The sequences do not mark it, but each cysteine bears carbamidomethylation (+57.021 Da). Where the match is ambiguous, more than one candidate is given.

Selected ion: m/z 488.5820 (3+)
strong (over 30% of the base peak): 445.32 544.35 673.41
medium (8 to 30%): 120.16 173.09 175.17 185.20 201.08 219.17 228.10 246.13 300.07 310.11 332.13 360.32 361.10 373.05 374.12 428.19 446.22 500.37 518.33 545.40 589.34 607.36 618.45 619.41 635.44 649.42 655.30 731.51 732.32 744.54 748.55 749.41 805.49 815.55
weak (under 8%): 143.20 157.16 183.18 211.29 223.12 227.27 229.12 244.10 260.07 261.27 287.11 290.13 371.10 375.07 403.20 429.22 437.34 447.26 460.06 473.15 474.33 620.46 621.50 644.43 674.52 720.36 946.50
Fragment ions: 175.17 -> y(1), 246.13 -> y(2), 374.12 -> y(3), 445.32 -> y(4), 544.35 -> y(5), 673.41 -> y(6), 744.54 -> y(7), 373.05 -> y(7)^2+, 815.55 -> y(8), 946.50 -> y(9), 219.17 -> b(2), 332.13 -> b(3), 403.20 -> b(4), 518.33 -> b(5), 649.42 -> b(6), 720.36 -> b(7), 157.16 -> y(1)-H2O, 228.10 -> y(2)-H2O, 201.08 -> b(2)-H2O, 500.37 -> b(5)-H2O, 120.16 -> imm. F, 375.07 -> y(3) isotope, 446.22 -> y(4) isotope, 545.40 -> y(5) isotope, 674.52 -> y(6) isotope
Best hit: FALADMAAEVAQAR (confidence 0.99)
Formula: C63H102N18O20S | Calculated mass: 1462.7238 Da | Explained intensity: 59% | Bonds covered: 12 of 13 | Measured neutral mass: 1462.724 Da

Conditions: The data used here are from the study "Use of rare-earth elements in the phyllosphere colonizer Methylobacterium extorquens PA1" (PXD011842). The sample was prepared from Methylorubrum extorquens PA1. Recorded for this sample: strain: PA1; material: bacterial cells. Enzyme: trypsin. Run on Orbitrap Fusion, fragmented with HCD. Expect fragment mass errors of up to 0.5 m/z.